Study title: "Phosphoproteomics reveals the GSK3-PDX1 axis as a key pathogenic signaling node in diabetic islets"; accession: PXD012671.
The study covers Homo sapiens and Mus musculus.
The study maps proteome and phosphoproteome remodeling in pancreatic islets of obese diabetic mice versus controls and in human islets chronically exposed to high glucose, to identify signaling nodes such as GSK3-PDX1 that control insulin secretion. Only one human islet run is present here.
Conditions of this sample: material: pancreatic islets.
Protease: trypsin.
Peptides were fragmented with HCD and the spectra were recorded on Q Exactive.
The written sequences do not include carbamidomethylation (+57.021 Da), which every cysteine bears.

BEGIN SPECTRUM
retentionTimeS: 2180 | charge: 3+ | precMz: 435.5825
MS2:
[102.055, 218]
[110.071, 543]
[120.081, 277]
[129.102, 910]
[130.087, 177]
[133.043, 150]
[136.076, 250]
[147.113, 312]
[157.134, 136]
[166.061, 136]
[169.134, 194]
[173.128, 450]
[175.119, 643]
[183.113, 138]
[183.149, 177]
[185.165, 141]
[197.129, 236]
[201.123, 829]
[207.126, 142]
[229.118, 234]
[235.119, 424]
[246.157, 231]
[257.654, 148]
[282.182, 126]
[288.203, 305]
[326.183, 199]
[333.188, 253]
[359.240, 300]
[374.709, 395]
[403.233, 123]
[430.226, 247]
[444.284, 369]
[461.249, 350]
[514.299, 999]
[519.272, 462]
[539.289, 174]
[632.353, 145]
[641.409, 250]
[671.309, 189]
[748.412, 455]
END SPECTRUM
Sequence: KVTVEPHPELR
Confidence: 99%
Could also be: nothing close
Modified residues: none; Molecular formula: C58H97N17O17; Theoretical neutral mass: 1303.7248 Da; Intensity explained: 35%; Cleavages seen: 6 of 10; Protein: Iron-sulfur cluster assembly factor IBA57, mitochondrial (IBA57, Q5T440); Protein positions: 148-158
Matched peaks: y1 at 175.119, y2 at 288.203, y4 at 514.299, y4 2+ at 257.654, y5 2+ at 326.183, y6 at 748.412, y6 2+ at 374.709, y9 2+ at 539.289, y7-H2O 2+ at 430.226, immonium E at 102.055, immonium H at 110.071
Probable co-eluting peptide: QRQEELCLAR [z=3] - y2 at 246.157, y3 at 359.240, y4 at 519.272, y5 at 632.353, b5 at 671.309